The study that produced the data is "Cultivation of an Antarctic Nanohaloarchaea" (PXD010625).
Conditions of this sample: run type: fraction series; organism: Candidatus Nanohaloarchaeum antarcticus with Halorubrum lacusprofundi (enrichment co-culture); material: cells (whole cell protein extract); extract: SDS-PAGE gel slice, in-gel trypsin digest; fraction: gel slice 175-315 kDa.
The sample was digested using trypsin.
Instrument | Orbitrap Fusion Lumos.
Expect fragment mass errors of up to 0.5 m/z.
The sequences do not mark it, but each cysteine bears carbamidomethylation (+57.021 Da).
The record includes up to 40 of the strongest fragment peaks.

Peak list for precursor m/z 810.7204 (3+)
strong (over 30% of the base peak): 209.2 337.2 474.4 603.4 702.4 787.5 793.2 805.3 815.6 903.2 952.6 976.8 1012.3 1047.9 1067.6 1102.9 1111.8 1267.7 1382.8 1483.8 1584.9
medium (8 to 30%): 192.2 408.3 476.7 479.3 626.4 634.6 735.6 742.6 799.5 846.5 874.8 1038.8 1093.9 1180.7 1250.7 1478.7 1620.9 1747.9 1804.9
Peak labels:
192.2: b2-NH3
209.2: b2
337.2: b3
408.3: b4 or y7++
474.4: y4
476.7: y8++
479.3: b5
603.4: y5
626.4: b6
634.6: y11++
702.4: y6
735.6: y20-H2O+++
742.6: y13++
787.5: y21+++
793.2: y14++
799.5: b15-H2O++
815.6: y7
846.5: b8
874.8: y15++
903.2: y16++
952.6: y8
976.8: y17++
1012.3: y18++
1038.8: y19-H2O++
1047.9: y19++
1067.6: y9
1111.8: y20++
1180.7: y10
1250.7: b12 or y11-NH3
1267.7: y11
1382.8: y12
1478.7: b14
1483.8: y13
1584.9: y14
1747.9: y15
1804.9: y16
Sequence: AHQAAFGYTTDSLDHLVEPMAR - 0.99
Modified residues: none
Elemental formula: C106H160N30O34S
Calculated monoisotopic mass: 2429.1434 Da
Bond coverage: 18 of 21
Observed mass: 2429.139 Da